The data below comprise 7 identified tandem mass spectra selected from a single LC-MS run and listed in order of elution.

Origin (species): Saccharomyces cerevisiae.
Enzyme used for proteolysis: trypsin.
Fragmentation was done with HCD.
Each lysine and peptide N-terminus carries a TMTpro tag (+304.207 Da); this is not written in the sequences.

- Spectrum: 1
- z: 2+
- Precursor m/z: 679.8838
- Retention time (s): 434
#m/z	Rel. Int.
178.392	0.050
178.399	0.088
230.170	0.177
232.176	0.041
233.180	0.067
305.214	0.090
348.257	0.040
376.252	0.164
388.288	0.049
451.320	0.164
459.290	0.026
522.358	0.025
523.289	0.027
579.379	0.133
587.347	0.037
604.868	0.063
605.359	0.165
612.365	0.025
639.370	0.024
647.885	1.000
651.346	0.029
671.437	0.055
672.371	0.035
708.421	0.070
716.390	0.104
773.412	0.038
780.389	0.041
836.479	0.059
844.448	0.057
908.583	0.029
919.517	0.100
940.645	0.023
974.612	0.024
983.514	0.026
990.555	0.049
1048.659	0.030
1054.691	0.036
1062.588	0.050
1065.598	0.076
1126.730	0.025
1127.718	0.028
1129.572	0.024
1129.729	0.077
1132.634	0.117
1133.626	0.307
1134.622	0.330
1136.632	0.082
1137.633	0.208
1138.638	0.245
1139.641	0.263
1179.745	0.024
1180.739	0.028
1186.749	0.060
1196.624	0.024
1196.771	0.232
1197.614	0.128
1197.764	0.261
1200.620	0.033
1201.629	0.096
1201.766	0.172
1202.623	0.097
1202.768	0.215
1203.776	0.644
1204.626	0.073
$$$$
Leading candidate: AM[+15.9949]QEGAK
Est. probability: 90%
Matched intensity: 31%
Identified fragments:
cleaved tag 305.214
a1 348.257
b1 376.252
y1 451.320
b2-CH4SO 459.290
y2 522.358
b2 523.289
y3 579.379
b3-CH4SO 587.347
precursor-CH4SO++ 647.885
b3 651.346
y4 708.421
b4-CH4SO 716.390
b5-CH4SO 773.412
b4 780.389
y5 836.479
b6-CH4SO 844.448
y6-CH4SO 919.517
y6 983.514

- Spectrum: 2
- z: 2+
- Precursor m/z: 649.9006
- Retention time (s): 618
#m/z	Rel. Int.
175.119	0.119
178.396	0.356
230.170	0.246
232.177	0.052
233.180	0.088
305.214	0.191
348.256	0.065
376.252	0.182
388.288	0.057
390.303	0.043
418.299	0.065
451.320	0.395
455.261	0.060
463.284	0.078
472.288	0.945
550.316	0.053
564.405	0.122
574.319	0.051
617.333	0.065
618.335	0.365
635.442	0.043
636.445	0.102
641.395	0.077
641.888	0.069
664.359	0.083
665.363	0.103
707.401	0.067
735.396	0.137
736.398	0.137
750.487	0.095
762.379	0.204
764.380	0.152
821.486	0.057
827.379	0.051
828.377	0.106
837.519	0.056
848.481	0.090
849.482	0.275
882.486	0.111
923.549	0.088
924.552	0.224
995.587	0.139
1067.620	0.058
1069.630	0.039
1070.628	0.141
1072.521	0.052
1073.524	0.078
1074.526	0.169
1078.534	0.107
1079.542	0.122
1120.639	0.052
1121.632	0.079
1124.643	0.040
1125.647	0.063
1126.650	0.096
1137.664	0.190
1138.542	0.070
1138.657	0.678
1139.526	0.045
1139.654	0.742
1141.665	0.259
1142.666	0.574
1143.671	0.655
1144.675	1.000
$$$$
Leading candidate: ASSNALK
Est. probability: 90%
Matched intensity: 14%
Identified fragments:
cleaved tag 305.214
a1 348.256
b1 376.252
y1 451.320
b2 463.284
b3 550.316
y2 564.405
y3 635.442
b4 664.359
a5 707.401
b5 735.396
b6 848.481
y6 923.549

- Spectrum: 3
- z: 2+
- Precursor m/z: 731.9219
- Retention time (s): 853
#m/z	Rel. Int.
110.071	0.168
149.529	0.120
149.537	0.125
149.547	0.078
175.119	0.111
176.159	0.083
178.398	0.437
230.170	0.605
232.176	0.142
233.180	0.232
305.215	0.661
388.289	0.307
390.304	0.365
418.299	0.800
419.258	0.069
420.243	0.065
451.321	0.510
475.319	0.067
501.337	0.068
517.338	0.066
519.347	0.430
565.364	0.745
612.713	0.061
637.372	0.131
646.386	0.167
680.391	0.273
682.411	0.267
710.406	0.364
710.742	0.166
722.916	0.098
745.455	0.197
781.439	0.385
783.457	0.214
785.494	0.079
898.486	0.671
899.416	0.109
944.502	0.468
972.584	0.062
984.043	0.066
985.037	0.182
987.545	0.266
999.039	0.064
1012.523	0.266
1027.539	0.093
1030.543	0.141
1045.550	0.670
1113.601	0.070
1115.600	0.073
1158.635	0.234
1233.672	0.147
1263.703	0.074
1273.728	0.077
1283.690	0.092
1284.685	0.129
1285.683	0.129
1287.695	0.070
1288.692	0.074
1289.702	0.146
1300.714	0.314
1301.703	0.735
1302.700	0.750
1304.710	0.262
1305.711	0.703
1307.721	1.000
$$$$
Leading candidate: LTYTDNK
Est. probability: 99%
Matched intensity: 42%
Identified fragments:
cleaved tag 305.215
a1 390.304
b1 418.299
y1 451.321
b2-H2O 501.337
b2 519.347
y2 565.364
y3 680.391
b3 682.411
precursor-H2O++ 722.916
y4 781.439
b4 783.457
b5 898.486
y5 944.502
b6 1012.523
y6-H2O 1027.539
y6 1045.550

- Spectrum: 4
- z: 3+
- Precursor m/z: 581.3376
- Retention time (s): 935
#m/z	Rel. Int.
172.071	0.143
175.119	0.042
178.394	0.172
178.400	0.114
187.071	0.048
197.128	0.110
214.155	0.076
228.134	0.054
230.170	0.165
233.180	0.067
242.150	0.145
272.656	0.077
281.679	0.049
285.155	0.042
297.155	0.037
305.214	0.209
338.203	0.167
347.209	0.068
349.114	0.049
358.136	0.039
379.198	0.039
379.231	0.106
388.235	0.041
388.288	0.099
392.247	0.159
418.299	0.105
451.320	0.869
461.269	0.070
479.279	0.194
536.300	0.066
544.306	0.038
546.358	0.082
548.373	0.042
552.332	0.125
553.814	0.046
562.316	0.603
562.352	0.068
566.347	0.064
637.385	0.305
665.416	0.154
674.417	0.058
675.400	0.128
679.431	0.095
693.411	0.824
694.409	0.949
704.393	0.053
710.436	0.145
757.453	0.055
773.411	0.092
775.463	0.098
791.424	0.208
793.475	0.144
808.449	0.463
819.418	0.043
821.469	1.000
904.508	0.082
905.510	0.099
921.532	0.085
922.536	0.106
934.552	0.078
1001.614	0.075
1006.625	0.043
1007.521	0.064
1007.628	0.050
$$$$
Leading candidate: SSTLQINGGEK
Est. probability: 99%
Matched intensity: 72%
Identified fragments:
int. NG 172.071
int. GE 187.071
int. LQ-CO 214.155
int. IN 228.134
int. LQ 242.150
y2-H2O++ 281.679
int. ING 285.155
cleaved tag 305.214
int. NGGE 358.136
b1 392.247
y1 451.320
y6++ 461.269
b2 479.279
a3 552.332
b3-H2O 562.316
y2-H2O 562.352
y3 637.385
a4 665.416
b4-H2O 675.400
b4 693.411
y4 694.409
y5-NH3 791.424
a5 793.475
y5 808.449
b5 821.469
y6-NH3 904.508
y6 921.532
b6 934.552

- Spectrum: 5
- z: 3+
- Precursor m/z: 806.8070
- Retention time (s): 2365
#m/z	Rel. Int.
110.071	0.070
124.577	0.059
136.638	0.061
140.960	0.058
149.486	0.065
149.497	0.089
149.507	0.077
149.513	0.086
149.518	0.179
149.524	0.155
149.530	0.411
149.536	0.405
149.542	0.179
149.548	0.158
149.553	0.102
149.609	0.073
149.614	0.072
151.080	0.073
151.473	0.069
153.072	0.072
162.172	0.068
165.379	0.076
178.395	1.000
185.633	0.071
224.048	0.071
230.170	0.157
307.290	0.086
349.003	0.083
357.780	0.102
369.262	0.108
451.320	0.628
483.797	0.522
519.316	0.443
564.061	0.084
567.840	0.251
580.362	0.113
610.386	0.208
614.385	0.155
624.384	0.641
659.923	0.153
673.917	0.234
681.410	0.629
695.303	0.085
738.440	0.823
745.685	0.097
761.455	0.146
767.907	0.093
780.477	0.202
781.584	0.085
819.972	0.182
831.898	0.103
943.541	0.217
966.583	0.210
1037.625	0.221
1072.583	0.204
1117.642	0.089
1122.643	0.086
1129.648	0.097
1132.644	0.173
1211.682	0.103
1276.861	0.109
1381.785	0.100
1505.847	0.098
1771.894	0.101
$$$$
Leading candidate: KNDAPLVEYVTEK
Est. probability: 99%
Matched intensity: 48%
Identified fragments:
b1++ 369.262
y1 451.320
b3++ 483.797
b4++ 519.316
b5++ 567.840
y2 580.362
b6++ 624.384
b7++ 673.917
y3 681.410
b8++ 738.440
y4 780.477
b9++ 819.972
y5 943.541
b3 966.583
b4 1037.625
y6 1072.583
b5-NH3 1117.642
y9 1381.785

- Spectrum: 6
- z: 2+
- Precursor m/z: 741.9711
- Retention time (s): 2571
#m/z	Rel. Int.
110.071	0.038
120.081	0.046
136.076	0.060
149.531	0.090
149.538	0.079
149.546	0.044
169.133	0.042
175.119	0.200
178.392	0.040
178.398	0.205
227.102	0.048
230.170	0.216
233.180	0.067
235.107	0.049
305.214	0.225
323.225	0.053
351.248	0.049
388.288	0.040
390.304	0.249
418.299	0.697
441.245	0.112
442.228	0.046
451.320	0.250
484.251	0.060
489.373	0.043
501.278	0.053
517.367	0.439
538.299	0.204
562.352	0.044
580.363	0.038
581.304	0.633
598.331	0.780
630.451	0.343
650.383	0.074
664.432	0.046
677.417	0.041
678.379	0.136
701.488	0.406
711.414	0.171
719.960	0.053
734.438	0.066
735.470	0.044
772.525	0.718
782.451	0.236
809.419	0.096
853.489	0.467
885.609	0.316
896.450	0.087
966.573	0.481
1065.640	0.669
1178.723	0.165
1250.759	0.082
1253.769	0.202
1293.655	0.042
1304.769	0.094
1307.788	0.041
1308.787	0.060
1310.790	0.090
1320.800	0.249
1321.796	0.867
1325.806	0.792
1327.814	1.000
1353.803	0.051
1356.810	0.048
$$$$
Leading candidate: LVLAAIPPTQR
Est. probability: 99%
Matched intensity: 53%
Identified fragments:
y1 175.119
cleaved tag 305.214
a1 390.304
b1 418.299
y4-NH3 484.251
a2 489.373
y4 501.278
b2 517.367
y5-NH3 581.304
y5 598.331
b3 630.451
b4 701.488
y6 711.414
b5 772.525
y7 782.451
y8 853.489
b6 885.609
y9 966.573
y10 1065.640

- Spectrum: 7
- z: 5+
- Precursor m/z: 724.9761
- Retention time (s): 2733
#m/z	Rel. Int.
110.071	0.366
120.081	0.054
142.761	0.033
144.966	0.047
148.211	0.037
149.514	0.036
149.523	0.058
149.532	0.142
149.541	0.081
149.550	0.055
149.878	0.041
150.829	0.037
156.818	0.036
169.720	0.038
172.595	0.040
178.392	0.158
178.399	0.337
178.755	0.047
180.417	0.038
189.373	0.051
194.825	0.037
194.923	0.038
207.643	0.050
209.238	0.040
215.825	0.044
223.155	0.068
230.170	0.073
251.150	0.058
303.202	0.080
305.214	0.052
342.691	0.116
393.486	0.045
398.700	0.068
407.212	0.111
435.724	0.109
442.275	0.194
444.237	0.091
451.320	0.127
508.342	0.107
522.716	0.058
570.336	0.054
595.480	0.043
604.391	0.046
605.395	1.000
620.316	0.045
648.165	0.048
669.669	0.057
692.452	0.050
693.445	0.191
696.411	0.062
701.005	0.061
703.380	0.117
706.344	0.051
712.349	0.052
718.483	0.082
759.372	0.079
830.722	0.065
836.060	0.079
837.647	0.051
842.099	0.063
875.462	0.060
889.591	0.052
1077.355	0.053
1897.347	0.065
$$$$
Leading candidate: HQNEGQSEDNKEEWGEFLHLPGK
Est. probability: 90%
Matched intensity: 47%
Identified fragments:
imm. H 110.071
imm. F 120.081
int. LH-CO 223.155
int. LH 251.150
y3++ 303.202
cleaved tag 305.214
b3++ 342.691
b4-NH3++ 398.700
b4++ 407.212
b5++ 435.724
b1 442.275
y1 451.320
y2 508.342
b2 570.336
y3 605.395
y4 718.483
b16+++ 836.060